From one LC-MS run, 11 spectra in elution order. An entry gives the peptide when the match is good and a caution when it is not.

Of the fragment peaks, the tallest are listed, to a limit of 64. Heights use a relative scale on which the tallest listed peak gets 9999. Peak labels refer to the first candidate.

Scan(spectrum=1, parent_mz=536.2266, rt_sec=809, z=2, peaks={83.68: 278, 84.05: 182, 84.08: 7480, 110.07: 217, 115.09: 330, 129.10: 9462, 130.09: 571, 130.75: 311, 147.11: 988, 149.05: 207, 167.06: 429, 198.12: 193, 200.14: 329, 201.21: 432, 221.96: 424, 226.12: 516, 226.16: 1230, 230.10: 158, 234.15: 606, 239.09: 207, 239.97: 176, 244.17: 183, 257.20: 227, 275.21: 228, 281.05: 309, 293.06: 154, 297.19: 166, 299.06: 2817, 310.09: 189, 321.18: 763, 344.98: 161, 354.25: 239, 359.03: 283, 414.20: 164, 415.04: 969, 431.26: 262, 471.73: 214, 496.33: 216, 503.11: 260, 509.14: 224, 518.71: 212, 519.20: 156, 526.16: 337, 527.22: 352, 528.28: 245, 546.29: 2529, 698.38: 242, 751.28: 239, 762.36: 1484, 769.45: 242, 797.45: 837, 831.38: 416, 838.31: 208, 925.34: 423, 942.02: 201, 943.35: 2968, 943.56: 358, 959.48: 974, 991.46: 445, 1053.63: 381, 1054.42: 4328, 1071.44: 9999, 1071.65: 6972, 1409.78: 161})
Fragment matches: no assignments
Sequences that fit: unknown

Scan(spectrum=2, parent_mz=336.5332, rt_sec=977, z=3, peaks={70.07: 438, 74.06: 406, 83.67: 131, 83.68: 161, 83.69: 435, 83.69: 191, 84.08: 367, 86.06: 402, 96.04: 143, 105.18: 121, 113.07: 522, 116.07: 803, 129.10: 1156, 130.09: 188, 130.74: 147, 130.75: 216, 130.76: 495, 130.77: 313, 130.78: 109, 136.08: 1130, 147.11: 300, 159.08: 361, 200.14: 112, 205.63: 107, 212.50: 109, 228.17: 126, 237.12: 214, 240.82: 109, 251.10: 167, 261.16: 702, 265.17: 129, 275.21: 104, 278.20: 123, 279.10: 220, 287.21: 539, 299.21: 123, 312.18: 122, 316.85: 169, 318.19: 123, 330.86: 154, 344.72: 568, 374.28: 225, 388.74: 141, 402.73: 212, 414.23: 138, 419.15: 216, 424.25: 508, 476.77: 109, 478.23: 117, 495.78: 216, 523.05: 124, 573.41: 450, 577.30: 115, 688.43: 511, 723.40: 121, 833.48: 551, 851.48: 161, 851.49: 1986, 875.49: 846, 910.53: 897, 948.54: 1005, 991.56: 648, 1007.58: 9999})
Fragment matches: no assignments
Sequences that fit: not identified

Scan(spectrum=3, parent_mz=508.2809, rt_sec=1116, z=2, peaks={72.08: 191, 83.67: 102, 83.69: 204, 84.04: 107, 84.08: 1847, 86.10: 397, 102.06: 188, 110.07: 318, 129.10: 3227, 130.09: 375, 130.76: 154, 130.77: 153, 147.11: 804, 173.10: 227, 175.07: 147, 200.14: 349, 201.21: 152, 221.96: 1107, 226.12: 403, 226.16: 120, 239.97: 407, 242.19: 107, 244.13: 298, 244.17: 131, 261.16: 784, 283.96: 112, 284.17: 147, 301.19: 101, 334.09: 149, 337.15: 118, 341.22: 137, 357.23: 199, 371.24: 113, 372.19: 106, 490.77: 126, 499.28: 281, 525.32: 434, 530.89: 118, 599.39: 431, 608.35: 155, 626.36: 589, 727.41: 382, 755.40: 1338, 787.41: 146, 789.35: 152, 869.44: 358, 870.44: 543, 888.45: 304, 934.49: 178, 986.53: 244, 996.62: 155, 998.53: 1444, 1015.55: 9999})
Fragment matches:
147.11 → y1 +K
261.16 → y2 +N
357.23 → b3 +RLS
525.32 → b5 +PA
626.36 → b6 +T
755.40 → b7 +E
869.44 → b8 +N
129.10 → y1-H2O
130.09 → y1-NH3
244.13 → y2-NH3
372.19 → y3-H2O
608.35 → b6-H2O
727.41 → a7
499.28 → parent-H2O++
1015.55 → parent
84.04 → imm. E-H2O
84.08 → imm. K-NH3
86.10 → imm. L/I
102.06 → imm. E
Sequences that fit:
#1 RLSPATENK (probable)
Theoretical neutral mass: 1014.5458 Da
Precursor mass error: +1.4 ppm
From protein: Nuclear pore complex protein Nup93 (NUP93, Q8N1F7)

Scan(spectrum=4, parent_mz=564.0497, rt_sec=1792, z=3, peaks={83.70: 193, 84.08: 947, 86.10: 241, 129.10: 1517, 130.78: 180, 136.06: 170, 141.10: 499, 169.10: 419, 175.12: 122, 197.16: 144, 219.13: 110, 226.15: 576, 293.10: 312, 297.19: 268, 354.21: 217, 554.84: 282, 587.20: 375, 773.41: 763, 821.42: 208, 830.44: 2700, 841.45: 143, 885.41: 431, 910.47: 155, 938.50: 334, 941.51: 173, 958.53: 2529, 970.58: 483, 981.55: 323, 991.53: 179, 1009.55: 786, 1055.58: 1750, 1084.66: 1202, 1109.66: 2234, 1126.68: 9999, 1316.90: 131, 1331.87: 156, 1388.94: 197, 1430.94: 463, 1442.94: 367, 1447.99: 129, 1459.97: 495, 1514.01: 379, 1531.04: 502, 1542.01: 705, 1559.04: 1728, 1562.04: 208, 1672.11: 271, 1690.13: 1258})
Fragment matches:
1447.99 → y12
1562.04 → y13 +N
1388.94 → b11
1459.97 → b12 +A
1559.04 → b13 +V
354.21 → b3-NH3
1442.94 → b12-NH3
1542.01 → b13-NH3
1531.04 → a13
1690.13 → parent
84.08 → imm. K-NH3
86.10 → imm. L/I
Sequences that fit:
#1 KNKHKRKKVKLAVL (probable)
Theoretical neutral mass: 1689.1254 Da
Precursor mass error: +1.1 ppm
From protein: Ubiquitin-ribosomal protein eS31 fusion protein (RPS27A, P62979)

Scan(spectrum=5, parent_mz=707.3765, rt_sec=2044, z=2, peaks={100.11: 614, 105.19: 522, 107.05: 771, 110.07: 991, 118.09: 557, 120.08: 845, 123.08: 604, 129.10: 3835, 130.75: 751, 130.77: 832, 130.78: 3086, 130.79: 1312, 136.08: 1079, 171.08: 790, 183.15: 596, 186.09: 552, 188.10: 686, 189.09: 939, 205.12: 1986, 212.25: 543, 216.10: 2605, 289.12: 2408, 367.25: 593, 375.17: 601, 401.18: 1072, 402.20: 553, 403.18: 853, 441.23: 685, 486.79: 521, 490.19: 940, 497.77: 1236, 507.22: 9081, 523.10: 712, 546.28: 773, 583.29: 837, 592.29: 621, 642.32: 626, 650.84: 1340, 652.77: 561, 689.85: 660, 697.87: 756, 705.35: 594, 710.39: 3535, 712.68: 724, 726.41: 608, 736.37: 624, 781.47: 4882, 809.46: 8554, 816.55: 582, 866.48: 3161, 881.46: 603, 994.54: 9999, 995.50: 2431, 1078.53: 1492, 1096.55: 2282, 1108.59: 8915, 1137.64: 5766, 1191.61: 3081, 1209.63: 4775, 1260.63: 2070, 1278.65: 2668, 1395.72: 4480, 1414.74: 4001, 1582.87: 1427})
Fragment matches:
118.09 → y1 +V
205.12 → y2 +S
650.84 → y12++
367.25 → b3 +IPR
710.39 → b6 +QTN
809.46 → b7 +V
866.48 → b8 +G
994.54 → b9 +Q
497.77 → b9++
1108.59 → b10 +N
1209.63 → b11 +T
402.20 → y4-H2O
403.18 → y4-NH3
642.32 → y12-NH3++
546.28 → b10-NH3++
1278.65 → b12-H2O
183.15 → a2
781.47 → a7
171.08 → internal-TS-H2O
186.09 → internal-GQ
188.10 → internal-TN-CO
189.09 → internal-TS
216.10 → internal-TN
401.18 → internal-GQNT
Sequences that fit:
#1 IPRQTNVGQNTSV (confident)
Theoretical neutral mass: 1412.7372 Da
Precursor mass error: +0.9 ppm
From protein: Mastermind-like protein 1 (MAML1, Q92585)

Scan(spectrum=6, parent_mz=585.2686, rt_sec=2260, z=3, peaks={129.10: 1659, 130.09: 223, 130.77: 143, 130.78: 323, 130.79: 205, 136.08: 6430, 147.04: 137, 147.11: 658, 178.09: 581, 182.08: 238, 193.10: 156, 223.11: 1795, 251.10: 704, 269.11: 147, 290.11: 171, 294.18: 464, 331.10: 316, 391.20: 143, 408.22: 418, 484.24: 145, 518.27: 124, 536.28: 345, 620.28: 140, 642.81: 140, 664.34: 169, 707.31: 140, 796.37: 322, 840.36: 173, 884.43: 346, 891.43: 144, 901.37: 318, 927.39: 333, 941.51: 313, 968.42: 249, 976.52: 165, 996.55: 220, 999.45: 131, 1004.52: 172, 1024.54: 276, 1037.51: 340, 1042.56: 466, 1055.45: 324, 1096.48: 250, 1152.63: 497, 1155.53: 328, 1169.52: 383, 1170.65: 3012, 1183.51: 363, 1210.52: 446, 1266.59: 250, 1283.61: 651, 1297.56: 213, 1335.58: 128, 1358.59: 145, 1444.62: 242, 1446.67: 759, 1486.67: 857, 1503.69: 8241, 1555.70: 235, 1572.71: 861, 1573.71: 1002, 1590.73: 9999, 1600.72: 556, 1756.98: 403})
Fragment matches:
147.11 → y1 +K
294.18 → y2 +F
408.22 → y3 +N
536.28 → y4 +Q
664.34 → y5 +Q
884.43 → y7 +GY
999.45 → y8 +D
1283.61 → y10 +QR
1446.67 → y11 +Y
1503.69 → y12 +G
1590.73 → y13 +S
251.10 → b2 +YS
927.39 → b8
129.10 → y1-H2O
130.09 → y1-NH3
391.20 → y3-NH3
518.27 → y4-H2O
1266.59 → y10-NH3
1486.67 → y12-NH3
1572.71 → y13-H2O
1573.71 → y13-NH3
290.11 → b3-H2O
223.11 → a2
136.08 → imm. Y
Sequences that fit:
#1 YSGYQRDGYQQNFK (confident)
Theoretical neutral mass: 1752.7856 Da
Precursor mass error: -0.9 ppm
From protein: Caprin-1 (CAPRIN1, Q14444)

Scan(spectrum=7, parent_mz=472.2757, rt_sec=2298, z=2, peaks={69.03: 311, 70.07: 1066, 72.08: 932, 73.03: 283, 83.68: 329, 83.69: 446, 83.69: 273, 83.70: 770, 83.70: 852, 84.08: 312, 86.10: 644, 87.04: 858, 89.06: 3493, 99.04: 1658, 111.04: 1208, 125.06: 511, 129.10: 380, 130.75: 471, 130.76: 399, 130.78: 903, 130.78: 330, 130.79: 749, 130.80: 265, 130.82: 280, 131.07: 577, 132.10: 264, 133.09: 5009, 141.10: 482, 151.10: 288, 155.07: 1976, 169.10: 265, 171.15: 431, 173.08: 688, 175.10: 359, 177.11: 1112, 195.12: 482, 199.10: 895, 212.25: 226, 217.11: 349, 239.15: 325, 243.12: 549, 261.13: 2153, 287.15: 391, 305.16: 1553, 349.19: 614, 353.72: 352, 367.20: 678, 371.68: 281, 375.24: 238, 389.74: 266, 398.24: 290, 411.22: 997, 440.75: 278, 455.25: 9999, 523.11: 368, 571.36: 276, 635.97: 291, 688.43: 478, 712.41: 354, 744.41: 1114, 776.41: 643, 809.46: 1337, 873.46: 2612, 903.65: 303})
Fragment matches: no assignments
Sequences that fit: not identified

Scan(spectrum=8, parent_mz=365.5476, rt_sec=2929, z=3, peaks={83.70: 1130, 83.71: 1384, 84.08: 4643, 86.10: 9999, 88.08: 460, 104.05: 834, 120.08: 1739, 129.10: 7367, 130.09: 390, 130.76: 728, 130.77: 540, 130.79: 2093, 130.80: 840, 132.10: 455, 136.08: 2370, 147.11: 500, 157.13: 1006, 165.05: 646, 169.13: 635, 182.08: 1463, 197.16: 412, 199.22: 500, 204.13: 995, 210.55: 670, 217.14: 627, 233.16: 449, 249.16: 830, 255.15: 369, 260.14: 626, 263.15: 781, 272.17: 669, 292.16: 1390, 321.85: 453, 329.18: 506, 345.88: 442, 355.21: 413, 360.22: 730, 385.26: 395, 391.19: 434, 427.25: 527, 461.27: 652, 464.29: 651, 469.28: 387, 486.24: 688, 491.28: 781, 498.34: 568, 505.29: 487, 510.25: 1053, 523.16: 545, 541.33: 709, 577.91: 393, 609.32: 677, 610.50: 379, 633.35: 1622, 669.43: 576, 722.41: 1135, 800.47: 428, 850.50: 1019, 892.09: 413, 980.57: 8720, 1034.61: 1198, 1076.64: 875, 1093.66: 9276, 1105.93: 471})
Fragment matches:
182.08 → y1 +Y
510.25 → y4 +KEA
609.32 → y5 +V
722.41 → y6 +I
850.50 → y7 +K
491.28 → y8++ +M
469.28 → b4-NH3
217.14 → a2
329.18 → internal-KEA
84.08 → imm. K-NH3
86.10 → imm. L/I
104.05 → imm. M
136.08 → imm. Y
Sequences that fit:
#1 LMKIVKEAY (confident)
Theoretical neutral mass: 1093.6206 Da
Precursor mass error: +0.4 ppm
From protein: Thymocyte nuclear protein 1 (THYN1, Q9P016)

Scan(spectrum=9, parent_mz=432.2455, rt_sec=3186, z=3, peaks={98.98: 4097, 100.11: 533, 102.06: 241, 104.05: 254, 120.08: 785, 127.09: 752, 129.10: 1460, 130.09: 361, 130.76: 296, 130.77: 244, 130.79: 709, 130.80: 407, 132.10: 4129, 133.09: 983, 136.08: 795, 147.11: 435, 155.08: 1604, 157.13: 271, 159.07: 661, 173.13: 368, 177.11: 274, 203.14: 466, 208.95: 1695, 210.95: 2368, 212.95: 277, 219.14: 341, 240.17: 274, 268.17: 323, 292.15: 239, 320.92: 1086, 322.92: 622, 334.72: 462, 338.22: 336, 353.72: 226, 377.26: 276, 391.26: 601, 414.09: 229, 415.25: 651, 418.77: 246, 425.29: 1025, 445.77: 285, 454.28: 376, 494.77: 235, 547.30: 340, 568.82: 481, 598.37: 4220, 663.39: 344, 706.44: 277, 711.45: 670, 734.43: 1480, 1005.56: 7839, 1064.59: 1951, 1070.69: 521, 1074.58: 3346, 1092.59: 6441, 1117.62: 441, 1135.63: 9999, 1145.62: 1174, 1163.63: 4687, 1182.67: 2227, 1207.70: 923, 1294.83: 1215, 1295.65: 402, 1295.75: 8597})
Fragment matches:
132.10 → y1 +L
203.14 → y2 +A
155.08 → b2 +GP
445.77 → b8++
1005.56 → b9 +D
1092.59 → b10 +S
1163.63 → b11 +A
494.77 → b9-NH3++
1074.58 → b10-H2O
1145.62 → b11-H2O
127.09 → a2
1064.59 → a10
1135.63 → a11
Sequences that fit:
#1 GPRRPVNLDSAL (probable)
Theoretical neutral mass: 1293.7153 Da
Precursor mass error: -0.5 ppm
From protein: Leucine repeat adapter protein 25 (FAM89B, Q8N5H3)

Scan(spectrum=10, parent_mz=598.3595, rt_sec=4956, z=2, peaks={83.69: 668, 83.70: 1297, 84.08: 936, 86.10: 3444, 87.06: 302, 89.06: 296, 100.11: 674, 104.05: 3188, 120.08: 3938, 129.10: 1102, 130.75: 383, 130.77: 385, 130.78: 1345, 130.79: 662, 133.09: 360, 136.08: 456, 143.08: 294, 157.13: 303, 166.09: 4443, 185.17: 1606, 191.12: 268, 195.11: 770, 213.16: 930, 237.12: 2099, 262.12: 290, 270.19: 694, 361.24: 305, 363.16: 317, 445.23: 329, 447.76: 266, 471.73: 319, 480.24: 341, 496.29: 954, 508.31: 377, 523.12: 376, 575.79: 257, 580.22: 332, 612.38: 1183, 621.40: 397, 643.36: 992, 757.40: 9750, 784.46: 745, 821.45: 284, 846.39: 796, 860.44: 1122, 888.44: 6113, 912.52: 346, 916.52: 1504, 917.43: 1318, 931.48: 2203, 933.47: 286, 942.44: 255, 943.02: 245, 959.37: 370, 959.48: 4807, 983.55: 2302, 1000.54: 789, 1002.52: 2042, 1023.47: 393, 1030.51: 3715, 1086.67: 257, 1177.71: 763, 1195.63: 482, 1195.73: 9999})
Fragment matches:
361.24 → y3 +TLK
508.31 → y4 +F
621.40 → y5 +I
784.46 → y6 +Y
912.52 → y7 +Q
983.55 → y8 +A
213.16 → b2 +VL
129.10 → y1-H2O
447.76 → y7-H2O++
185.17 → a2
84.08 → imm. K-NH3
86.10 → imm. L/I
120.08 → imm. F
136.08 → imm. Y
Sequences that fit:
#1 VLAQYIFTLK (likely)

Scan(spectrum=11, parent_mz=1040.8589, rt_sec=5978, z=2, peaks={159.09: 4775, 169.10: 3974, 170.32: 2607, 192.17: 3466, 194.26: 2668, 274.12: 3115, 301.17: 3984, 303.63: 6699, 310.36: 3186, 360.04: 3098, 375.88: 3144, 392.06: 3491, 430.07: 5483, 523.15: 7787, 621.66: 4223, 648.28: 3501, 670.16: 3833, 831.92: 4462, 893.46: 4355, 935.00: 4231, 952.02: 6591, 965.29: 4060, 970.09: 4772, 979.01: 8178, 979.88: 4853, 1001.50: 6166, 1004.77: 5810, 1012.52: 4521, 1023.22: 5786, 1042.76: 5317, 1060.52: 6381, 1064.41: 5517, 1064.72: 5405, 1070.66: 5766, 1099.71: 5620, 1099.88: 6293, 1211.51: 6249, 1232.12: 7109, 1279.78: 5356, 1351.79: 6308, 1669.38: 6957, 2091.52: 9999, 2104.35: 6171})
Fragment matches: no assignments
Sequences that fit: unidentified

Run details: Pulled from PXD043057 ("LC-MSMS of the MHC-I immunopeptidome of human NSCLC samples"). The sample was prepared from Homo sapiens. Sample details: material: lung tumor tissue; clinical group: non-small cell lung carcinoma; extract: MHC class I immunoprecipitation (W6/32), eluted peptides. There was no protease digestion in this experiment. Data acquired on orbitrap.